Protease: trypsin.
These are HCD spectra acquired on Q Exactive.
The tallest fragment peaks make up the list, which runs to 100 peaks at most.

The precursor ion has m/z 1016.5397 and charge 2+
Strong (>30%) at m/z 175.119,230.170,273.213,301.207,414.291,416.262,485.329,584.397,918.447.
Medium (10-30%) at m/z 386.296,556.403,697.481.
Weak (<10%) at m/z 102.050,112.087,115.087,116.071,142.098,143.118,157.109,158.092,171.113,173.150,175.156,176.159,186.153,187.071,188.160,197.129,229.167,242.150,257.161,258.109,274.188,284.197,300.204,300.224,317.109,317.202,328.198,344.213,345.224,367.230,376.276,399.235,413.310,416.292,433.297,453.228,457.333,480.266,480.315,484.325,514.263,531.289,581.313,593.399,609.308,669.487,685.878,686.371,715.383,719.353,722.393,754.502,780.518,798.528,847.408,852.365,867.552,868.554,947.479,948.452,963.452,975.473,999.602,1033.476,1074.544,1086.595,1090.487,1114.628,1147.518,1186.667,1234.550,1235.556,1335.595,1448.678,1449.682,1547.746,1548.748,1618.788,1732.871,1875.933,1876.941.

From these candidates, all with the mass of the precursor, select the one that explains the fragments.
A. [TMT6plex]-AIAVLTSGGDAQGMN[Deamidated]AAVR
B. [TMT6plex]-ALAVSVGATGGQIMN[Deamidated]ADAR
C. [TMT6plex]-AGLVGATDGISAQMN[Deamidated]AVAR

[TMT6plex]-AIAVLTSGGDAQGMN[Deamidated]AAVR (A). The matched b and y ions number 24 for A, 10 for B and 6 for C.

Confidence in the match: 99%
Ion assignments: 175.119: y1, 274.188: y2, 345.224: y3, 416.262: y4, 531.289: y5, 719.353: y7, 847.408: y8, 918.447: y9, 1033.476: y10, 1090.487: y11, 1147.518: y12, 1234.550: y13, 1335.595: y14, 1448.678: y15, 1547.746: y16, 1618.788: y17, 301.207: b1, 414.291: b2, 485.329: b3, 584.397: b4, 697.481: b5, 798.528: b6, 999.602: b9, 1114.628: b10, 157.109: y1-H2O, 158.092: y1-NH3, 257.161: y2-NH3, 328.198: y3-NH3, 399.235: y4-NH3, 514.263: y5-NH3, 780.518: b6-H2O, 867.552: b7-H2O, 273.213: a1, 386.296: a2, 457.333: a3, 556.403: a4, 669.487: a5, 143.118: int. AV-CO, 171.113: int. AV, 187.071: int. DA, 242.150: int. AAV, 258.109: int. N[Deamidated]AA, 284.197: int. IAV, 317.109: int. SGGD, 112.087: R-NH3 immonium, 230.170: cleaved tag, 1235.556: y13 isotope, 1449.682: y15 isotope, 1548.748: y16 isotope